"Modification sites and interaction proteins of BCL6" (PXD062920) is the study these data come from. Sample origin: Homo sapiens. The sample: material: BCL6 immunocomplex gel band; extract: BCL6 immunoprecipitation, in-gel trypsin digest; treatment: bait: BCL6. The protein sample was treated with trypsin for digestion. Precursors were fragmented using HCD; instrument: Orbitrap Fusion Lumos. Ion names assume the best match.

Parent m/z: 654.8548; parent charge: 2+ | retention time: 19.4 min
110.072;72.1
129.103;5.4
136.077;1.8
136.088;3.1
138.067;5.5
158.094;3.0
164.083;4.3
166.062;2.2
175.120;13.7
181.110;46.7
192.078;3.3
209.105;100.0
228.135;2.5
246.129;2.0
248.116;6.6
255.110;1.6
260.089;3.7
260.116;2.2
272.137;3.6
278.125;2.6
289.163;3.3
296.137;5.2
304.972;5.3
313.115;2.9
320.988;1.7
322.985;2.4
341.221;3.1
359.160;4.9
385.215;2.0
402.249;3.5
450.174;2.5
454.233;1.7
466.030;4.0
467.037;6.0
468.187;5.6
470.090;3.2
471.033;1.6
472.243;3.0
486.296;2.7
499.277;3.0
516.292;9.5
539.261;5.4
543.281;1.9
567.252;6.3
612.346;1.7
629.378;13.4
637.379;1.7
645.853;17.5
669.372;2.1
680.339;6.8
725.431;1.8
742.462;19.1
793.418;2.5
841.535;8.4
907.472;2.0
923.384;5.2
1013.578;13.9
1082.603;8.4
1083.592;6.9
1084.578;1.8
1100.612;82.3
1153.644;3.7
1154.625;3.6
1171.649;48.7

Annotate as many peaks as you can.
110.072 immonium H, 158.094 y1-NH3, 175.120 y1, 181.110 a2, 209.105 b2, 228.135 internal LN, 260.089 internal SD(cam), 272.137 y2-NH3, 278.125 b3-H2O, 289.163 y2, 296.137 b3, 341.221 internal LLN, 359.160 internal SD(cam)V, 402.249 y3, 450.174 b4-H2O, 468.187 b4, 472.243 internal SD(cam)VL, 516.292 y4, 539.261 a5, 567.252 b5, 612.346 y5-NH3, 629.378 y5, 645.853 precursor-H2O^2+, 680.339 b6, 725.431 y6-NH3, 742.462 y6, 793.418 b7, 841.535 y7, 907.472 b8, 1013.578 y8, 1082.603 y9-H2O, 1083.592 y9-NH3, 1100.612 y9, 1153.644 y10-H2O, 1154.625 y10-NH3, 1171.649 y10

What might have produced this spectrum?
1. HASD(cam)VLLNLNR	90%